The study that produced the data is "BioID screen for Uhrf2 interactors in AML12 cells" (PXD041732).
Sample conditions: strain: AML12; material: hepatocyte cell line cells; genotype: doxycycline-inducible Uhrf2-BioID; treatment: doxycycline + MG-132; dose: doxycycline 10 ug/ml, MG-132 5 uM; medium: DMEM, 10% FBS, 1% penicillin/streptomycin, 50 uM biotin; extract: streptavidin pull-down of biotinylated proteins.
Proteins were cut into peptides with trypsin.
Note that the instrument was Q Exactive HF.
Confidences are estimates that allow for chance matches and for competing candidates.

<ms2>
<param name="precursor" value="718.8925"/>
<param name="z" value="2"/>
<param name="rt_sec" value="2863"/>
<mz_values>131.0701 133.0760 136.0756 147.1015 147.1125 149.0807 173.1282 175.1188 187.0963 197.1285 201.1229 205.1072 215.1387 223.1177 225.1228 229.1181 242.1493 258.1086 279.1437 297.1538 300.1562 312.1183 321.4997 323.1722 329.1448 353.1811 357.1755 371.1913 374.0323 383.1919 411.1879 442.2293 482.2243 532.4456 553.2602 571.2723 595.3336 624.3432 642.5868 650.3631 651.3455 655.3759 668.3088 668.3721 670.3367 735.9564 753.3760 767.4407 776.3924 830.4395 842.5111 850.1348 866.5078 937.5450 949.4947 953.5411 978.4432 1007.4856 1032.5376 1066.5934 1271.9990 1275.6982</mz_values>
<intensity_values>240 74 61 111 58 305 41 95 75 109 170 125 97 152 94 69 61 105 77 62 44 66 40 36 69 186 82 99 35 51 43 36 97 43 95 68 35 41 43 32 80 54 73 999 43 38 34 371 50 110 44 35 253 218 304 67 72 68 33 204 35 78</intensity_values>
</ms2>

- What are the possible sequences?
  ELQEAVVPPTTPR
Probability: 99%

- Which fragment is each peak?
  [(175.1188, "y(1)"), (197.1285, "internal-VP"), (215.1387, "a(2)"), (225.1228, "b(2)-H2O"), (242.1493, "internal-LQ"), (258.1086, "internal-QE"), (300.1562, "internal-EAV"), (329.1448, "internal-QEA"), (353.1811, "b(3)-H2O"), (371.1913, "b(3)"), (442.2293, "internal-LQEA"), (482.2243, "b(4)-H2O"), (553.2602, "b(5)-H2O"), (571.2723, "b(5)"), (650.3631, "y(6)-H2O"), (651.3455, "y(6)-NH3"), (668.3721, "y(6)"), (670.3367, "b(6)"), (767.4407, "y(7)"), (866.5078, "y(8)"), (937.5450, "y(9)"), (1066.5934, "y(10)")]

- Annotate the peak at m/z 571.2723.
  m/z 571.2723 is identified as b(5), representing the first 5 residues (ELQEA), charge 1+.

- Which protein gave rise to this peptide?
  Msx2-interacting protein (Spen, Q62504), residues 1955 to 1967.

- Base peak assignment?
  Ion y(6) is the peak at m/z 668.3721: the last 6 residues (PPTTPR), charge 1+.